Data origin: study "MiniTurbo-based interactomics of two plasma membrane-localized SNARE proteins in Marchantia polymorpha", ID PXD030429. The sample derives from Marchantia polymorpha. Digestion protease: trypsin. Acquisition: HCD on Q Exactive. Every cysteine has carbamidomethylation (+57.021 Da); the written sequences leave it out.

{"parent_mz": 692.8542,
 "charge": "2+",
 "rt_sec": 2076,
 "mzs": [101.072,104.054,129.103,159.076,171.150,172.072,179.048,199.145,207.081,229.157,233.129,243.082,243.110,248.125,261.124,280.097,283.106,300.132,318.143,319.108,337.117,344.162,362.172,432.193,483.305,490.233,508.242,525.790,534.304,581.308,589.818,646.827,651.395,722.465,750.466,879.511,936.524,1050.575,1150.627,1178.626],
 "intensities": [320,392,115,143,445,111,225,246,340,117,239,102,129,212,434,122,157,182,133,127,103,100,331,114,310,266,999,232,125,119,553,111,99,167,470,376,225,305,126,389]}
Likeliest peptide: VVQRPAVEGNQMG [high]
PTMs: none; Elemental formula: C57H97N19O19S; Precursor error: +0.7 ppm; Explained intensity: 56%; Bonds covered: 8 of 12; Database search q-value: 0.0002; Species: Marchantia polymorpha; Order not shown by the fragments: Q3-R4, P5-A6, M12-G13
Fragment ions: 207.081 is y2; 199.145 is b2; 483.305 is b4; 651.395 is b6; 750.466 is b7; 879.511 is b8; 936.524 is b9; 1050.575 is b10; 525.790 is b10²⁺; 1178.626 is b11; 589.818 is b11²⁺; 581.308 is b11-NH3²⁺; 646.827 is b12-NH3²⁺; 171.150 is a2; 722.465 is a7; 172.072 is int. GN; 243.110 is int. NQ; 300.132 is int. GNQ; 101.072 is immonium Q; 104.054 is immonium M